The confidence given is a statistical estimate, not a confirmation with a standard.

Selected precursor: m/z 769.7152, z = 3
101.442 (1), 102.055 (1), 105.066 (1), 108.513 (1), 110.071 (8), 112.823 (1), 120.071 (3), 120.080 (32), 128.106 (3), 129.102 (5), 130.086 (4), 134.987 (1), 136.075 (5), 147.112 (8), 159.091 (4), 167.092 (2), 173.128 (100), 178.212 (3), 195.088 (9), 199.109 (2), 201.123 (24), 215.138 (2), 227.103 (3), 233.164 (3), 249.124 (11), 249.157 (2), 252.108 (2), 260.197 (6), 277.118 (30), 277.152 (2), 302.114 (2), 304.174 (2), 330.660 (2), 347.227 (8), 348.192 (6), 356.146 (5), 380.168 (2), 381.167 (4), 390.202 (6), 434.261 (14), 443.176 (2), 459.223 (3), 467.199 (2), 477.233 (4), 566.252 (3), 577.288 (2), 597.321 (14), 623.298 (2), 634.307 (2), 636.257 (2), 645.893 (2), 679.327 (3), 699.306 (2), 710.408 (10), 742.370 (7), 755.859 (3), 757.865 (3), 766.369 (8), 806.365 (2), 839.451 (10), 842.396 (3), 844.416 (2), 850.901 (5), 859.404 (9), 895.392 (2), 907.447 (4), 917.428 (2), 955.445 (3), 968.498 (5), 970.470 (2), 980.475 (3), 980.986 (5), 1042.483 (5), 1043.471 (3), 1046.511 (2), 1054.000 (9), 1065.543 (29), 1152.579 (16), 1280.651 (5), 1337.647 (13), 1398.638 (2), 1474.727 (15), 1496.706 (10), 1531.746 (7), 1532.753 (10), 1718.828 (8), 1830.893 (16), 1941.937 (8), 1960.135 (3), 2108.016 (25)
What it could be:
1. SIFELWGHGQSPEELYSSLK (99%)
Mods: none | Calculated mass: 2306.1219 Da | Share of listed intensity explained: 80% | Measured neutral mass: 2306.124 Da | Residues the ladder does not order: S1-I2
Explained peaks: 173.13 is a2 | 120.08 is F immonium | 277.12 is int. FE | 1065.54 is y9 | 201.12 is b2 | 1152.58 is y10 | 1830.89 is y16 | 1474.73 is y13 | 434.26 is y4 | 597.32 is y5 | 1337.65 is y12 | 249.12 is int. FE-CO | 1532.75 is y14 13C | 710.41 is y6 | 839.45 is y7 | 195.09 is int. GH | 1054.00 is y18²⁺ | 859.40 is y15²⁺ | 1941.94 is y17-H2O | 110.07 is H immonium | 147.11 is y1 | 766.37 is y14²⁺ | 347.23 is y3 | 1531.75 is y14 | 390.20 is int. IFE | 260.20 is y2 | 348.19 is b3 | 356.15 is int. PEE | 968.50 is y8 | 136.08 is Y immonium | 1280.65 is y11 | 850.90 is y15-NH3²⁺ | 129.10 is y1-H2O | 159.09 is W immonium | 130.09 is y1-NH3 | 477.23 is b4 | 381.17 is int. WGH | 907.45 is y16-NH3²⁺ | 227.10 is int. PE | 757.87 is y14-NH3²⁺ | 980.48 is y17²⁺ | 459.22 is b4-H2O | 252.11 is int. GHG | 277.15 is int. LY | 167.09 is int. GH-CO | 380.17 is int. GHGQ | 199.11 is int. PE-CO | 970.47 is b8 | 443.18 is int. SPEE | 249.16 is int. LY-CO | 102.06 is E immonium

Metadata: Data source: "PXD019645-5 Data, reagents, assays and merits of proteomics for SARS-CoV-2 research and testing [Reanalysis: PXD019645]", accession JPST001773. Digestion protease: trypsin. Instrument used: Orbitrap Fusion Lumos.